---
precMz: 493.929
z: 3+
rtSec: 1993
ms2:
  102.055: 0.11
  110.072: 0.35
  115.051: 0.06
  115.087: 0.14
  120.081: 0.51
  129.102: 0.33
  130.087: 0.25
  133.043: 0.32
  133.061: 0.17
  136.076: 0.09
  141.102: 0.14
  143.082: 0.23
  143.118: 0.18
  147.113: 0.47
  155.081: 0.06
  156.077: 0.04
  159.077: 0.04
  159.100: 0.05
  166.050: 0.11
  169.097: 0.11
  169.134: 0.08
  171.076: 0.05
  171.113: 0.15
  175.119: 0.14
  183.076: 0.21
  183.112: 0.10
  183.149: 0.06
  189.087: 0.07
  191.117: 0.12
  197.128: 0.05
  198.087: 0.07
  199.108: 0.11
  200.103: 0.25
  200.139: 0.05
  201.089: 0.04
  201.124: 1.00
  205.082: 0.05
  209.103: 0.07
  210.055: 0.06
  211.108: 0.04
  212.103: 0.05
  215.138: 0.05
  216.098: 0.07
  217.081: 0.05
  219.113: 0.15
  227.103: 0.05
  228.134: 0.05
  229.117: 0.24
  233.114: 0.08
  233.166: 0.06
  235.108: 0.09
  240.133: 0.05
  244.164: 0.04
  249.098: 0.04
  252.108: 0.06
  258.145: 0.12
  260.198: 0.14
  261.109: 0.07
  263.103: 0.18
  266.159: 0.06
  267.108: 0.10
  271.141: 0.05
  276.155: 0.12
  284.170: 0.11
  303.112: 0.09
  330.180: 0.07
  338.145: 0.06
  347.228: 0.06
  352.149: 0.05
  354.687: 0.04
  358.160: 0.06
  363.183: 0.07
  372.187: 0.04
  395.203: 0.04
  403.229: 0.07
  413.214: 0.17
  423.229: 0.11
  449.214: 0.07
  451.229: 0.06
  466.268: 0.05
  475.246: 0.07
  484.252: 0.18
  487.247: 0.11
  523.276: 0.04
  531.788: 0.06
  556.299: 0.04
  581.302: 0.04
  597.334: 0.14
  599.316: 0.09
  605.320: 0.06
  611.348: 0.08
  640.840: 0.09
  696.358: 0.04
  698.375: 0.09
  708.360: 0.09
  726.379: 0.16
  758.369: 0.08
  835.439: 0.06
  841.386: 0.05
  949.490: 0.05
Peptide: AQAFLNHVK(+58.01)EHK
Estimated confidence: more likely than not, 75%
Close rivals: none of these (less likely, 25%)
Measured neutral mass: 1478.765 Da
Labelled peaks:
147.113	y1
284.170	y2
413.214	y3
599.316	y4
698.375	y5
835.439	y6
949.490	y7
475.246	y7++
531.788	y8++
605.320	y9++
640.840	y10++
200.103	b2
271.141	b3
129.102	y1-H2O
130.087	y1-NH3
266.159	y2-H2O
395.203	y3-H2O
581.302	y4-H2O
523.276	y8-NH3++
696.358	y11-NH3++
183.076	b2-NH3
102.055	immonium E
110.072	immonium H
120.081	immonium F

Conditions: The study's record names Caenorhabditis elegans and Homo sapiens. The proteins had been digested by trypsin. Fragment spectra were generated by HCD and measured on Q Exactive HF.